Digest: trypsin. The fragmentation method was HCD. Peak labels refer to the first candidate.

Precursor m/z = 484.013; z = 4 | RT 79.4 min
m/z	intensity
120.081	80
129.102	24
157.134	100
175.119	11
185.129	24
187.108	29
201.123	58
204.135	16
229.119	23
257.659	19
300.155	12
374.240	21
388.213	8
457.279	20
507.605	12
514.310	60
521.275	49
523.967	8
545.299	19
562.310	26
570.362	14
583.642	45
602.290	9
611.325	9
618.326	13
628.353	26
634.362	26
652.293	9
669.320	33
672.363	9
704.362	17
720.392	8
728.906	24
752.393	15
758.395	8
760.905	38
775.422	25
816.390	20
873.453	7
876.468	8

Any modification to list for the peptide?
Yes, specifically oxidation on M8.

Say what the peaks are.
- 175.119: y1
- 514.310: y4
- 257.659: y4++
- 628.353: y5
- 775.422: y6
- 388.213: y6++
- 876.468: y7
- 704.362: y11++
- 760.905: y12++
- 507.605: y12+++
- 545.299: y13+++
- 583.642: y14+++
- 185.129: b2
- 300.155: b3
- 611.325: y5-NH3
- 758.395: y6-NH3
- 672.363: y11-CH4SO++
- 728.906: y12-CH4SO++
- 752.393: y12-NH3++
- 157.134: a2
- 201.123: int. LD-CO
- 229.119: int. LD
- 120.081: Imm-F

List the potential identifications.
ALDLLDRM[+15.9949]LTFNPNKR - secure

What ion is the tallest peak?
m/z 157.134 is labelled a2, which refers to the first 2 residues (AL), charge 1+, minus CO.

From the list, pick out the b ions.
b2 and b3.

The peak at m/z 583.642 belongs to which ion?
m/z 583.642 is assigned as y14+++, that is, the last 14 residues (DLLDRMLTFNPNKR), charge 3+.